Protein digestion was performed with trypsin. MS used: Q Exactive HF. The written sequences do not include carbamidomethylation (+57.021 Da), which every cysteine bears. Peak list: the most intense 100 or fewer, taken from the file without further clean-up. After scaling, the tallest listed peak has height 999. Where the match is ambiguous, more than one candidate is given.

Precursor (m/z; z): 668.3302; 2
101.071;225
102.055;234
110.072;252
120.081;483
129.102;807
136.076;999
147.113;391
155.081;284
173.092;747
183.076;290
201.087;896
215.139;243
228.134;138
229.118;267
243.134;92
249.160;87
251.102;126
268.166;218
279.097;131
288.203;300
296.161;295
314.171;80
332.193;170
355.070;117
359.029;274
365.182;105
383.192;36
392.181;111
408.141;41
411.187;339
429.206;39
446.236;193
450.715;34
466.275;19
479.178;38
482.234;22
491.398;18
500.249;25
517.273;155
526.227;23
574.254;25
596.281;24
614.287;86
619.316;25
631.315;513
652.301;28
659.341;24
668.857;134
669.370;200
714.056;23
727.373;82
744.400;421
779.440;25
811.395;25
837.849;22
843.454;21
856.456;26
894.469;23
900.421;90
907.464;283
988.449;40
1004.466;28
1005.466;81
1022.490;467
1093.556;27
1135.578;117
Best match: EAIDYLNANGQK (confident, 99%)
PTMs: none; Elemental formula: C57H90N16O21; Matched intensity: 71%; Bonds covered: 9 of 11; Observed mass: 1334.646 Da; Residues whose order the peaks leave open: E1-A2, G10-Q11
Fragment assignments: imm(Y) (136.076), b2 (201.087), y1-H2O (129.102), a2 (173.092), y6 (631.315), y9 (1022.490), y7 (744.400), y1 (147.113), b4-H2O (411.187), b3-H2O (296.161), b2-H2O (183.076), y8 (907.464), internal ID (229.118), a1 (102.055), imm(Q) (101.071), y4 (446.236), y3 (332.193), y5 (517.273), internal LN (228.134), internal DY (279.097), internal DY-CO (251.102), y10 (1135.578), internal IDY (392.181), y6-NH3 (614.287), y7-NH3 (727.373), y9-NH3 (1005.466), b3 (314.171), b9 (1004.466), b5-H2O (574.254), y5-NH3 (500.249)